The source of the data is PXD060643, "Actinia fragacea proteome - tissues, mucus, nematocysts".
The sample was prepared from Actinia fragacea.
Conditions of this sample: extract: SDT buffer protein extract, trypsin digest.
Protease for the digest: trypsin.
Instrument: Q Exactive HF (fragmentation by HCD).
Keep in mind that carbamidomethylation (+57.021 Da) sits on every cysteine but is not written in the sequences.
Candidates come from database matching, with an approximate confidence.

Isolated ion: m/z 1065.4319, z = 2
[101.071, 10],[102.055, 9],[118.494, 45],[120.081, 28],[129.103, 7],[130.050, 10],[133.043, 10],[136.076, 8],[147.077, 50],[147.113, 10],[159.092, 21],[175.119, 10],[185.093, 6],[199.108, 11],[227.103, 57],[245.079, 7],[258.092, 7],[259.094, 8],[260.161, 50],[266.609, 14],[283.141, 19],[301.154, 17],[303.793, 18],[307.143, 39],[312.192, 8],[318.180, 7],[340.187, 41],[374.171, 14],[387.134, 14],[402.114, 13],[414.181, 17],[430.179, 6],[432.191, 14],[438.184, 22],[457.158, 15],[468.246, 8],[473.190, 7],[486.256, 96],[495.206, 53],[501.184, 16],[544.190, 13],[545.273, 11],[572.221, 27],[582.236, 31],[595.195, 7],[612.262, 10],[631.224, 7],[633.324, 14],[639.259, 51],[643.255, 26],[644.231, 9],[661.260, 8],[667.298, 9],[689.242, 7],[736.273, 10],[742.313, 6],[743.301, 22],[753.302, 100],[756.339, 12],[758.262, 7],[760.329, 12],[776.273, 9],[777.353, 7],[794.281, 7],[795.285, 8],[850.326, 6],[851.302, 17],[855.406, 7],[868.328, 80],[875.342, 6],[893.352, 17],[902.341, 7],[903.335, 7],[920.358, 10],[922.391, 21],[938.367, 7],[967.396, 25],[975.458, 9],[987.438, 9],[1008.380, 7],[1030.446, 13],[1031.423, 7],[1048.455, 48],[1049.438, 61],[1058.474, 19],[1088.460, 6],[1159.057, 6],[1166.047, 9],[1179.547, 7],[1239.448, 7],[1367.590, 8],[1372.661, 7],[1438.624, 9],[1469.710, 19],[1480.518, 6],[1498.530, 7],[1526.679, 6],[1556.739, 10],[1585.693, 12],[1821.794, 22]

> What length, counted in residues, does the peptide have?
It contains 18 residues.

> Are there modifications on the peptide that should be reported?
No modifications to list.

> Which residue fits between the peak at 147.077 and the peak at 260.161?
The interval measures 113.084 and matches leucine or isoleucine (L/I), residue mass 113.084.

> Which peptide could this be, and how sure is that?
SPDDESYVDCAEEFPEIQ
How sure: almost certain

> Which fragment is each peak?
101.071 imm Q, 102.055 imm E, 120.081 imm F, 130.050 y1-NH3, 133.043 imm C(cam), 136.076 imm Y, 147.077 y1, 185.093 b2, 260.161 y2, 468.246 y4-H2O, 486.256 y4, 544.190 b5, 631.224 b6, 633.324 y5, 776.273 b7-H2O, 794.281 b7, 875.342 b8-H2O, 893.352 b8, 1008.380 b9, 1239.448 b11